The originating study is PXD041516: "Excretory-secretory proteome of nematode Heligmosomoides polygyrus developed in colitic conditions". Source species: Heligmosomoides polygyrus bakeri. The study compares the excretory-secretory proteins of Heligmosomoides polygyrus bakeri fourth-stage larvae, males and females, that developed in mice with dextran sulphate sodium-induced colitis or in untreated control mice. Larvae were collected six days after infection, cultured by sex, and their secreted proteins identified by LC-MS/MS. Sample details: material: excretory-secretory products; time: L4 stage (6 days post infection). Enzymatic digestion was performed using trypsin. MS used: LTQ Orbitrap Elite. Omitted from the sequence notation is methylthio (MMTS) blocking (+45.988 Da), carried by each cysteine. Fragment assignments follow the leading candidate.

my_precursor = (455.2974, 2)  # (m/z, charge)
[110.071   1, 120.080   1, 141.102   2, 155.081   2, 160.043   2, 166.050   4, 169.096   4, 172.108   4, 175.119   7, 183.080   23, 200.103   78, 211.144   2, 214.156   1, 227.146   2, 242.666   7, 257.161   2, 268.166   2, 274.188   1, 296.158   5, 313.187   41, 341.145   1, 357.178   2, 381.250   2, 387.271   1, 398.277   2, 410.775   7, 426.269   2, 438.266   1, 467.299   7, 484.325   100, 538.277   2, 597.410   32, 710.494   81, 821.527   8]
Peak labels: [(175.119, "y_1"), (274.188, "y_2"), (387.271, "y_3"), (484.325, "y_4"), (242.666, "y_4++"), (597.410, "y_5"), (710.494, "y_6"), (200.103, "b_2"), (313.187, "b_3"), (426.269, "b_4"), (257.161, "y_2-NH3"), (467.299, "y_4-NH3"), (821.527, "y_7-NH3"), (296.158, "b_3-NH3"), (172.108, "a_2"), (398.277, "a_4"), (211.144, "IP internal")]
Sequences that fit:
1. AQLIPIVR - 99%
Error: -0.5 ppm
Share of listed intensity explained: 87%
Cleavages seen: 6 of 7
Protein: PHA domain (php-1, G3C8V5)
Location: 198-205
Observed mass: 908.580 Da
Cleavage: one end was not made by the enzyme
Stretches of unproven order: A1-Q2